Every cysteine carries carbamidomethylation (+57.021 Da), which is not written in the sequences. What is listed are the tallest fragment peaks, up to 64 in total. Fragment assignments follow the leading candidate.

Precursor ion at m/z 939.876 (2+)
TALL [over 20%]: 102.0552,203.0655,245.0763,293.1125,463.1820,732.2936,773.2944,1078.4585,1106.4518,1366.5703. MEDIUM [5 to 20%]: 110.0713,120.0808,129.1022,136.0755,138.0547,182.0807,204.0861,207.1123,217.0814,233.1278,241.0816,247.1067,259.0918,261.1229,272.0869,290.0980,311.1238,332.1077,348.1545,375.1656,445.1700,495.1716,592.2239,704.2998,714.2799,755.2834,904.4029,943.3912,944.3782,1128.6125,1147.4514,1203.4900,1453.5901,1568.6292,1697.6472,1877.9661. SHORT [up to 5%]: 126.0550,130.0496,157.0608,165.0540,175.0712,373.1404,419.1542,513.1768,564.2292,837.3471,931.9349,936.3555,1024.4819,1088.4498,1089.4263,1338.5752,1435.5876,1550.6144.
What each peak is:
102.0552 → imm E
110.0713 → imm H
120.0808 → imm F
136.0755 → imm Y
175.0712 → a2
182.0807 → y1
203.0655 → b2
217.0814 → DE-CO internal
233.1278 → YP-CO internal
245.0763 → DE internal
261.1229 → YP internal
272.0869 → b3-H2O
290.0980 → b3
293.1125 → y2-H2O
311.1238 → y2
332.1077 → SDE internal
348.1545 → PYS internal
375.1656 → PNY internal
419.1542 → b4-H2O
463.1820 → PYSD internal
495.1716 → y4-H2O
513.1768 → y4
592.2239 → PYSDE internal
704.2998 → a7
714.2799 → b7-H2O
732.2936 → b7
755.2834 → y6-H2O
773.2944 → y6
936.3555 → y7
943.3912 → b9
1078.4585 → a10
1088.4498 → b10-H2O
1089.4263 → b10-NH3
1106.4518 → b10
1147.4514 → y9
1203.4900 → b11
1338.5752 → a12
1366.5703 → b12
1435.5876 → b13-H2O
1453.5901 → b13
1550.6144 → b14-H2O
1568.6292 → b14
1697.6472 → b15
Peptide call: SDSFASHPNYPYSDEY
Assignment confidence: 99%
Lower-ranked matches: none in contention
Elemental formula: C84H107N19O31
Calculated mass: 1877.7380 Da
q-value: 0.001
Source protein: Aldo-keto reductase family 1 member C3 (AKR1C3, P42330)
Organism: Homo sapiens
Residues whose order the peaks leave open: S1-D2, F4-H7, P8-N9

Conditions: Sample: Homo sapiens. The sample: material: jejunum biopsy tissue; extract: peptides, guanidine HCl homogenate, acetonitrile precipitation, HLB solid phase extraction, reduced and alkylated. No protease step here; the peptides were measured undigested. The mass spectrometer used for acquisition was Q Exactive.